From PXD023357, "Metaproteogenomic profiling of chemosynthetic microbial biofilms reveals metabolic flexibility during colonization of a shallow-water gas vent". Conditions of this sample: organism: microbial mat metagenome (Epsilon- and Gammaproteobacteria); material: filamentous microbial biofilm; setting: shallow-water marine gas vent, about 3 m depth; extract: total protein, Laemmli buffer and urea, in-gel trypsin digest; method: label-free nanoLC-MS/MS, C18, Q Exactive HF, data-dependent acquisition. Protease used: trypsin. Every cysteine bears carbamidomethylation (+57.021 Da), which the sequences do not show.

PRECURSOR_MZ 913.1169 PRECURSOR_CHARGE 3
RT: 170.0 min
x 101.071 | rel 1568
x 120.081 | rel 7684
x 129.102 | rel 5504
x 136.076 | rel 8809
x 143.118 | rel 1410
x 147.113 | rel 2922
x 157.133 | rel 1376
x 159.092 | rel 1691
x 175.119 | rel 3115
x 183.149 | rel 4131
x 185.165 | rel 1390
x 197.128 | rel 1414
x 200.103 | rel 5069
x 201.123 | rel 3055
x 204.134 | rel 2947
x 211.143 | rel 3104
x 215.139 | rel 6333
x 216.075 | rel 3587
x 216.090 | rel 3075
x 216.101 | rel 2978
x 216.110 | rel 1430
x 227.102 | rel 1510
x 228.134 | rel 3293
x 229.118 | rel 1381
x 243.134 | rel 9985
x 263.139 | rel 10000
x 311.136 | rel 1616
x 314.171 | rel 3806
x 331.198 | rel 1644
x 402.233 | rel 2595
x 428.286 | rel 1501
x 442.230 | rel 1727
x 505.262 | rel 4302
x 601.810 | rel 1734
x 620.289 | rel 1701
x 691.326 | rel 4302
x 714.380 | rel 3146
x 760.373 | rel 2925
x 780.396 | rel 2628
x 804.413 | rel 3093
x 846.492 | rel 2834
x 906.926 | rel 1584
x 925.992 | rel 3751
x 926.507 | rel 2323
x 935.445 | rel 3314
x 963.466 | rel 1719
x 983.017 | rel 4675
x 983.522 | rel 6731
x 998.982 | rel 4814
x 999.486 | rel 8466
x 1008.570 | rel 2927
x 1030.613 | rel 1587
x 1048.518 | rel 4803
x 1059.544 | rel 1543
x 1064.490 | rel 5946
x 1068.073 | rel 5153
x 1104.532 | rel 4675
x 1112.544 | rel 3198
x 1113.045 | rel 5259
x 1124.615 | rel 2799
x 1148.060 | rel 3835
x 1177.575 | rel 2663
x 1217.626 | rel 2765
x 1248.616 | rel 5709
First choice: no confident match
Measured neutral mass: 2736.329 Da